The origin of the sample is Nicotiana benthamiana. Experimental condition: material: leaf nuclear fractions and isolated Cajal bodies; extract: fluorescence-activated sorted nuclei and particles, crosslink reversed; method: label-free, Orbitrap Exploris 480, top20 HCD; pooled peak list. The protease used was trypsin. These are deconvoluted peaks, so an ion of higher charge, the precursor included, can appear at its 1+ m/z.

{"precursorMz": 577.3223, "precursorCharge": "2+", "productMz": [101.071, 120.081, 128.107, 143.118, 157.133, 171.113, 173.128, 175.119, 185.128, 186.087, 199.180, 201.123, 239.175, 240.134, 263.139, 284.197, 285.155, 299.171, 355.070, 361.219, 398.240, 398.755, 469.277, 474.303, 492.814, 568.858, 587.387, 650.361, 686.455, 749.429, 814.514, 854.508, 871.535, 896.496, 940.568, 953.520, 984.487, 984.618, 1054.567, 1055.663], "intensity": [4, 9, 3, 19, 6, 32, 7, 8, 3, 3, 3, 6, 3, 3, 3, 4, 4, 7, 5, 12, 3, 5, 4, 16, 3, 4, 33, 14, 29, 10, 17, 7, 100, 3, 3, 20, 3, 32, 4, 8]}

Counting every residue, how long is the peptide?
Residues: 10.

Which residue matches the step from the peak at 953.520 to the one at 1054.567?
The gap is 101.047, which matches threonine (T), residue mass 101.048.

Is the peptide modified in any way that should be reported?
None to report.

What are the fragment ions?
175.119  y1
650.361  y5
749.429  y6
896.496  y7
953.520  y8
1054.567  y9
201.123  b2
240.134  b3-H2O
173.128  a2
101.071  immonium Q
120.081  immonium F

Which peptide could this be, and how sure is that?
VTGFVSLFQR
Confidence: 0.99

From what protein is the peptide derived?
Uncharacterized protein LOC104248655 (LOC104248655, A0A1U7YVQ0, Nicotiana sylvestris), residues 659 to 668 (other genes whose proteins hold it: 5).

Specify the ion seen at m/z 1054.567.
Ion y9 is the peak at m/z 1054.567: the last 9 residues (TGFVSLFQR), charge 1+.

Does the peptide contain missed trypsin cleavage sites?
Missed cleavages: none.